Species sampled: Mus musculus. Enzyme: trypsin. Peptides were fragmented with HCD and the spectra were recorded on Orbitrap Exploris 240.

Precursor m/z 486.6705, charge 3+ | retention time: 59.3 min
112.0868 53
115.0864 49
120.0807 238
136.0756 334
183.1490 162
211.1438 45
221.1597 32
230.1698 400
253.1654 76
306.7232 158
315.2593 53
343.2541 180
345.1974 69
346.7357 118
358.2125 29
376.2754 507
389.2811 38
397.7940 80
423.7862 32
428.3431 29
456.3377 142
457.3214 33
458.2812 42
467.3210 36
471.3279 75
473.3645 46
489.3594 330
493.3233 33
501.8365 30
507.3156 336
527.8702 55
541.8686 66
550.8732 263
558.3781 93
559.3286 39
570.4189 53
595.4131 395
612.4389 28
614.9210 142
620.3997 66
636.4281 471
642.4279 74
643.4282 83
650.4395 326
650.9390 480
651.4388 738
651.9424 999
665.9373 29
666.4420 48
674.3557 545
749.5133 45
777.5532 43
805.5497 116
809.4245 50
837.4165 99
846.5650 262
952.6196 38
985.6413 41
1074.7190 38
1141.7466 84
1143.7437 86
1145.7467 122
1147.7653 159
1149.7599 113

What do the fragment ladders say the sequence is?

The precursor ion at m/z 486.6705 carries charge 3+, so its neutral mass is 1456.990 Da.

y series, C-terminal end first, starting from the mass of water plus a proton (19.018):
y1 376.2754: +357.2576 = K(+229.16)
y2 489.3594: +113.0840 = L/I
y3 636.4281: +147.0687 = F
y4 749.5133: +113.0852 = L/I
y5 846.5650: +97.0517 = P
Last y ion to whole peptide (MH+): 611.43 = a gap, left open

Reading the b ions from the N-terminus, with a proton (1.007) as the start:
b1 343.2541: +342.2468 = L/I with the terminal +229.16
b2 456.3377: +113.0836 = L/I
b3 612.4389: +156.1012 = R

The spectrum matches [TMT6plex]-IIRPIFLK[TMT6plex], whose calculated mass is 1456.990 Da. The steps do not tell L from I, so the letters chosen there are not shown by the ladders.

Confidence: confident
Fragment matches:
376.2754 → y(1)
489.3594 → y(2)
636.4281 → y(3)
749.5133 → y(4)
846.5650 → y(5)
423.7862 → y(5)++
501.8365 → y(6)++
558.3781 → y(7)++
343.2541 → b(1)
456.3377 → b(2)
612.4389 → b(3)
306.7232 → b(3)++
541.8686 → b(7)++
985.6413 → y(6)-NH3
493.3233 → y(6)-NH3++
595.4131 → b(3)-NH3
346.7357 → b(4)-NH3++
805.5497 → b(5)-NH3
952.6196 → b(6)-NH3
315.2593 → a(1)
428.3431 → a(2)
358.2125 → int(PIF)
112.0868 → imm(R-NH3)
120.0807 → imm(F)
230.1698 → tag ion